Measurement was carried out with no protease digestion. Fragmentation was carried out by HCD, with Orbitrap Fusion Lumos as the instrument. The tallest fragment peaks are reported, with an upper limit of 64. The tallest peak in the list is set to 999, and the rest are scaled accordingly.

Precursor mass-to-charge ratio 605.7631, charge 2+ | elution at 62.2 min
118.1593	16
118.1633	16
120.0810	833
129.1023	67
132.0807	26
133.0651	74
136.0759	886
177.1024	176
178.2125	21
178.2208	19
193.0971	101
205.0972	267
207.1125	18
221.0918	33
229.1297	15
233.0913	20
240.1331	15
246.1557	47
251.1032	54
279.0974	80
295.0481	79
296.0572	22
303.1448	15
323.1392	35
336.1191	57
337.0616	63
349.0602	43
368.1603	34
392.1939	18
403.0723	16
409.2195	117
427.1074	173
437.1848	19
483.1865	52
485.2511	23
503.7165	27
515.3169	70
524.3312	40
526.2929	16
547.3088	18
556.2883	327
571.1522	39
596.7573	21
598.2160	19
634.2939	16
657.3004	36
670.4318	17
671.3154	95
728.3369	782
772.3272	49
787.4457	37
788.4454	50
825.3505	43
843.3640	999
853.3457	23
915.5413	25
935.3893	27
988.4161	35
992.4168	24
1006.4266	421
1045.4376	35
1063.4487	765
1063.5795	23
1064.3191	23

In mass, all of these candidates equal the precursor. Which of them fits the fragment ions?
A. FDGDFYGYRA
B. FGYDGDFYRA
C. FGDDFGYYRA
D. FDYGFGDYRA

Candidate B: FGYDGDFYRA.

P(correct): 0.99
Labelled peaks: 246.1557 y2 +RA, 409.2195 y3 +Y, 556.2883 y4 +F, 671.3154 y5 +D, 728.3369 y6 +G, 843.3640 y7 +D, 1006.4266 y8 +Y, 503.7165 y8^2, 1063.4487 y9 +G, 205.0972 b2 +FG, 368.1603 b3 +Y, 483.1865 b4 +D, 229.1297 y2-NH3, 392.1939 y3-NH3, 825.3505 y7-H2O, 988.4161 y8-H2O, 1045.4376 y9-H2O, 177.1024 a2, 596.7573 parent-H2O^2, 193.0971 int GY-CO, 221.0918 int GY, 251.1032 int YD-CO, 279.0974 int YD, 336.1191 int GYD, 120.0810 imm F, 136.0759 imm Y